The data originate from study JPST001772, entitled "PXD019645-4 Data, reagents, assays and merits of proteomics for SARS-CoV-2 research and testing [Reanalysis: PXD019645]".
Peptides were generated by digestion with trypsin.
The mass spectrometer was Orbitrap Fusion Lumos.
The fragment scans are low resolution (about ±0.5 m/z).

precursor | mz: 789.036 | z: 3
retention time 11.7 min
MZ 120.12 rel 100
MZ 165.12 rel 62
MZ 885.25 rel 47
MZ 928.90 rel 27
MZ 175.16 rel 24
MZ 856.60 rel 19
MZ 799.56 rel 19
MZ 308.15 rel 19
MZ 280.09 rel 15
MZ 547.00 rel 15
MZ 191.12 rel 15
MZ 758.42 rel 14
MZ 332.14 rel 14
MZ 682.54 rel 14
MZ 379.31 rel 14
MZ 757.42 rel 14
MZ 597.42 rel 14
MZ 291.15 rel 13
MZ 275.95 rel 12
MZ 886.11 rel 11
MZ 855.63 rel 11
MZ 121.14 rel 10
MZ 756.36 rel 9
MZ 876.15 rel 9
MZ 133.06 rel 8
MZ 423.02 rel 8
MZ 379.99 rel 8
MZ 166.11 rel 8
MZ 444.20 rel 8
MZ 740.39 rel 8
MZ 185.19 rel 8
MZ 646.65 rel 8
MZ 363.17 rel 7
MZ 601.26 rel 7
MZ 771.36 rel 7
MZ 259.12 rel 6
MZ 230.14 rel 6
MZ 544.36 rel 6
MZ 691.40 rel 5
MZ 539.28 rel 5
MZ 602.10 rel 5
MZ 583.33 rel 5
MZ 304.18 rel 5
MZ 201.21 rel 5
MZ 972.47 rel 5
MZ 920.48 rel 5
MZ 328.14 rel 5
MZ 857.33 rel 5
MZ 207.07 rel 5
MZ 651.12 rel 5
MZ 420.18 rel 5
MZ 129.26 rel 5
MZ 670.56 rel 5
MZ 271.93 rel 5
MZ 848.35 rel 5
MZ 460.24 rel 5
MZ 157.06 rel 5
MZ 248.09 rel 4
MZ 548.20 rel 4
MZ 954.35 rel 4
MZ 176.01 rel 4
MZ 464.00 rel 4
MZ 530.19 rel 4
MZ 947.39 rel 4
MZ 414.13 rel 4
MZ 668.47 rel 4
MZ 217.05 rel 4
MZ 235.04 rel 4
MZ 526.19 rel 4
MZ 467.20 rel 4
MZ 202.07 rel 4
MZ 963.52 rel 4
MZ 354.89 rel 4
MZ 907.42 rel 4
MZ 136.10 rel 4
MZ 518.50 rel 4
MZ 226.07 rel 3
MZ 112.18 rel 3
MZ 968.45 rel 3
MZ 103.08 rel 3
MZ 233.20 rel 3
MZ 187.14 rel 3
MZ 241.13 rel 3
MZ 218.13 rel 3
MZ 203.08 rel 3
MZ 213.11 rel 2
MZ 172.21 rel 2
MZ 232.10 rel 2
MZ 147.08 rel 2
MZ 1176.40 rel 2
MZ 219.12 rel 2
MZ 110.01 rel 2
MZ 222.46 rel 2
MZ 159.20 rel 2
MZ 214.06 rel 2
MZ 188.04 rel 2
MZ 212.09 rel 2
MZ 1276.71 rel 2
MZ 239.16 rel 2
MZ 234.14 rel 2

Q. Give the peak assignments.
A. y1 +R (175.16), y3 +IR (444.20), y6 +LAE (757.42), y6++ (379.31), y9++ +GYD (547.00), y12++ +AVT (682.54), y13++ +F (756.36), y14++ +S (799.56), y15++ +N (856.60), y16++ +G (885.25), y17++ +S (928.90), b2 +FC[Carbamidomethyl] (308.15), b3 +D (423.02), y16-H2O++ (876.15), a2 (280.09), y10++ or b5 (597.42), y7-NH3 or b8 (855.63), imm. F (120.12), imm. Y (136.10)

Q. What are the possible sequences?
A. FC[Carbamidomethyl]DSSGNSFAVTGYDLAEIRR
Probability correct: 99%
Also possible: none

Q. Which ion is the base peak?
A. The peak at m/z 120.12 is the ion imm. F, which here means the immonium ion of phenylalanine.

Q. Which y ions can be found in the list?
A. y1, y3, y6, y9, y12, y13, y14, y15, y16 and y17.

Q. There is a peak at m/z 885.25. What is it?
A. m/z 885.25 is labelled y16++, which refers to the last 16 residues (GNSFAVTGYDLAEIRR), charge 2+.

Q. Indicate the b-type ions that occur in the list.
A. b2 and b3.